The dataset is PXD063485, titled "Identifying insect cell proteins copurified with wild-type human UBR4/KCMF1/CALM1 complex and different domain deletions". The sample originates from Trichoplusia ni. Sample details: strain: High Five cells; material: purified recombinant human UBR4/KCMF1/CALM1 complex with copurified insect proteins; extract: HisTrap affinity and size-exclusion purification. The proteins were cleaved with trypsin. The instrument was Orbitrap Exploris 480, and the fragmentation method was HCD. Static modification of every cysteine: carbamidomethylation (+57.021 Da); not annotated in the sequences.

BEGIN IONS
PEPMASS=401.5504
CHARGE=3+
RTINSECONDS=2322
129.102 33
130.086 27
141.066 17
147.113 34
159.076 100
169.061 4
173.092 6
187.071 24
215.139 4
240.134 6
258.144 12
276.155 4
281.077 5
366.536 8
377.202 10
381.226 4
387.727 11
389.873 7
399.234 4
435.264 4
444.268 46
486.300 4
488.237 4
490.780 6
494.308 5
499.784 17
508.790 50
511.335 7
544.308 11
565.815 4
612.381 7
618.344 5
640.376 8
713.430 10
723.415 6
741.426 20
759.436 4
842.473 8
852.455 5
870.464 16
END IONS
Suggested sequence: DAELRLQTEK (near certain)
Modifications: none
Monoisotopic mass: 1201.6303 Da
Error: -0.7 ppm
Cleavages seen: 8 of 9
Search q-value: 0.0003
Source protein: Nucleoprotein TPR (LOC113495827, A0A7E5VQQ7)
Measured neutral mass: 1201.629 Da
Stretches of unproven order: L6-Q7
Fragment annotation:
y1 147.113
y2 276.155
y3 377.202
y5 618.344
y6^2+ 387.727
y7^2+ 444.268
y8^2+ 508.790
y9^2+ 544.308
b2 187.071
y1-H2O 129.102
y1-NH3 130.086
y2-H2O 258.144
y4-NH3 488.237
y7-H2O^2+ 435.264
y8-H2O^2+ 499.784
b2-H2O 169.061
a2 159.076
ELR-H2O internal 381.226
ELR internal 399.234
LRLQ internal 511.335